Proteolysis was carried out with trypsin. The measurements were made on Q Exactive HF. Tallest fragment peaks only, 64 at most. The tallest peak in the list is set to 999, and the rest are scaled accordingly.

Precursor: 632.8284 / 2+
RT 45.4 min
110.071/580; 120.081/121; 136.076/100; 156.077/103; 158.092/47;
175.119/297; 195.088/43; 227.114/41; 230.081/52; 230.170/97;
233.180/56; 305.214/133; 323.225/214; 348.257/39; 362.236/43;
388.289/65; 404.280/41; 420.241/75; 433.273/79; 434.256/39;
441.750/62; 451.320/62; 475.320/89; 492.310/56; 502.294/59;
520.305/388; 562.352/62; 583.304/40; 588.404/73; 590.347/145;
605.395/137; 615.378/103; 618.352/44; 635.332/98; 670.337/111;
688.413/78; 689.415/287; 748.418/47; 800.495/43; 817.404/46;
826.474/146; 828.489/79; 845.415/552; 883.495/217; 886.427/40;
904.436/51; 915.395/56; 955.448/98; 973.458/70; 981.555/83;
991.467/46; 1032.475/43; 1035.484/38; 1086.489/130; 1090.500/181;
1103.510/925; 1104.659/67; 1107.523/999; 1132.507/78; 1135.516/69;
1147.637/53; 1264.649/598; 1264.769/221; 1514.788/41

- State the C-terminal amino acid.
  R (arginine).

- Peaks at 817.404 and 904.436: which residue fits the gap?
  The difference is 87.032, which corresponds to serine (S), residue mass 87.032.

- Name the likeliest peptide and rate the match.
  - [+304.2071]-DYSFSSVR | confident

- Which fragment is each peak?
  m/z 120.081: imm(F)
m/z 136.076: imm(Y)
m/z 158.092: y1-NH3
m/z 175.119: y1
m/z 305.214: cleaved tag
m/z 420.241: b1
m/z 583.304: b2
m/z 670.337: b3
m/z 817.404: b4
m/z 845.415: y7
m/z 886.427: b5-H2O
m/z 904.436: b5
m/z 973.458: b6-H2O
m/z 991.467: b6
m/z 1264.649: prec

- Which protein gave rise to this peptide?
  Tetratricopeptide repeat protein 5 (Ttc5, Q5BK48), residues 402 to 409.

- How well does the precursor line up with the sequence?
  Expected m/z 632.8283; deviation +0.2 ppm.

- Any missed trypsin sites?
  There are none.

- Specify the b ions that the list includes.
  b1, b2, b3, b4, b5 and b6.